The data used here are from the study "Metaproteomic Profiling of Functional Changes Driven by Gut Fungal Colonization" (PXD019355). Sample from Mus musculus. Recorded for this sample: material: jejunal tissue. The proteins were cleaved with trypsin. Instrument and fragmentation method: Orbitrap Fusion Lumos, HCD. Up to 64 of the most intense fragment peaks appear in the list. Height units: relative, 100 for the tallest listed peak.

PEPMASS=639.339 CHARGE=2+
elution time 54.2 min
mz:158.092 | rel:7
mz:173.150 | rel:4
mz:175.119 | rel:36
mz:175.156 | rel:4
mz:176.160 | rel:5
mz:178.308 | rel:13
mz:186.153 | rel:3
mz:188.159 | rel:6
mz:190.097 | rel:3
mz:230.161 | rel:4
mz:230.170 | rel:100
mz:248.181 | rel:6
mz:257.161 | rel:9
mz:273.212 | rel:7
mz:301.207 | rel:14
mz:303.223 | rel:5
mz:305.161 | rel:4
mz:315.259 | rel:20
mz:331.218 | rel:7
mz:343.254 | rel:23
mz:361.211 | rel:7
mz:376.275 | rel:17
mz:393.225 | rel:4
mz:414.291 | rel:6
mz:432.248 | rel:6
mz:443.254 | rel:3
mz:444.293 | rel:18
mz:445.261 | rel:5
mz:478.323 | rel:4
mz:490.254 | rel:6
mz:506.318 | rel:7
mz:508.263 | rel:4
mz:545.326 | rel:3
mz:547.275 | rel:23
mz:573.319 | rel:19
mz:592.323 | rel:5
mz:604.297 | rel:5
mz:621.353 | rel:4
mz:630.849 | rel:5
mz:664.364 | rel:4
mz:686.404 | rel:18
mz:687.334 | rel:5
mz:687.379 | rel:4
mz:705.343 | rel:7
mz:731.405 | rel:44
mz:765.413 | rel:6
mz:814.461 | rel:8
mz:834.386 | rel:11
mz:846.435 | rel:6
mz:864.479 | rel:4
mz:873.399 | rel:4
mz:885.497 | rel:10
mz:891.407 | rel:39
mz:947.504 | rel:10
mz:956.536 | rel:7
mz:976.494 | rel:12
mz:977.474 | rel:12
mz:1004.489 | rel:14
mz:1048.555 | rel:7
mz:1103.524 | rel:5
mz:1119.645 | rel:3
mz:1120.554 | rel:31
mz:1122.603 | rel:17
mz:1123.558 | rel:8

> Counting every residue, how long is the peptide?
10 residues in total.

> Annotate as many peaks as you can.
whole tag at 230.170; y7 at 731.405; b7 at 891.407; y1 at 175.119; b3 at 547.275; y4 at 444.293; b1 at 301.207; b8 at 1004.489; a8 at 976.494; y9 at 977.474; b6 at 834.386; y2-17 at 257.161; b5 at 705.343; a1 at 273.212; y1-17 at 158.092; y8 at 846.435; b2 at 432.248; b5-18 at 687.334; b4 at 604.297; b7-18 at 873.399

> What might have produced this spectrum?
1. [TMT6plex]-AMDGTEGLVR - very high, 99%

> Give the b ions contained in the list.
b1, b2, b3, b4, b5, b6, b7 and b8.

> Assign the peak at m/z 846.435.
The ion y8 gives the peak at m/z 846.435; it corresponds to the last 8 residues (DGTEGLVR), charge 1+.

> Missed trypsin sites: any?
Missed sites: 0.

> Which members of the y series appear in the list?
y1, y4, y7, y8 and y9.